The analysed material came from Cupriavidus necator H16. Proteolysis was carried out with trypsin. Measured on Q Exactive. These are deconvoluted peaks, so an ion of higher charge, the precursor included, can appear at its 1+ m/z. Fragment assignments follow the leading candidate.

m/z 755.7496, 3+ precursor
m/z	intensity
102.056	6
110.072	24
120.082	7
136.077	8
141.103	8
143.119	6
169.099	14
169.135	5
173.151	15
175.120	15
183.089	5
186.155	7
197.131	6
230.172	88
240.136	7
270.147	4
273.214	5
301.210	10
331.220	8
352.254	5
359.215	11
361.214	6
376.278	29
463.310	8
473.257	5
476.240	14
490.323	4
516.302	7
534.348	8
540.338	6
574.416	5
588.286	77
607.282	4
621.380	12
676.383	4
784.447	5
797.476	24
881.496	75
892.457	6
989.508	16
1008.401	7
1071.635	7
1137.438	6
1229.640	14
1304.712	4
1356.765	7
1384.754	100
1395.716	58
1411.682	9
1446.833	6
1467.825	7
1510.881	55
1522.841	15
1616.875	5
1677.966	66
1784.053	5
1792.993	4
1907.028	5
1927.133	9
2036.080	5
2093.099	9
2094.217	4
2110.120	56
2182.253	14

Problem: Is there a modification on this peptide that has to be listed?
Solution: Yes, it is modified: a TMT 6/10/11-plex tag on the N-terminus, a TMT 6/10/11-plex tag on K8 and a TMT 6/10/11-plex tag on K15.

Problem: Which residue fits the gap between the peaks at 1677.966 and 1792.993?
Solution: gap=115.027; residue=aspartate (D); residue mass=115.027

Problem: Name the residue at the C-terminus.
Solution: Lysine, symbol K.

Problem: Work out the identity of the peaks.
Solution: 376.278 y1, 463.310 y2, 534.348 y3, 621.380 y4, 784.447 y5, 881.496 y6, 1467.825 y10, 1677.966 y12, 1792.993 y13, 1907.028 y14, 359.215 b1, 473.257 b2, 588.286 b3, 1384.754 b9, 331.220 a1, 1356.765 a9, 797.476 internal PLGGK(tmt)D, 102.056 E immonium, 136.077 Y immonium, 230.172 whole tag

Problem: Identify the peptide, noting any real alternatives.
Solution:
1) (tmt)-ENDPLGGK(tmt)DPYSASK(tmt) (prob. 0.99)

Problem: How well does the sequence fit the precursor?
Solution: Theoretical m/z = 755.7492, thus error = +0.6 ppm.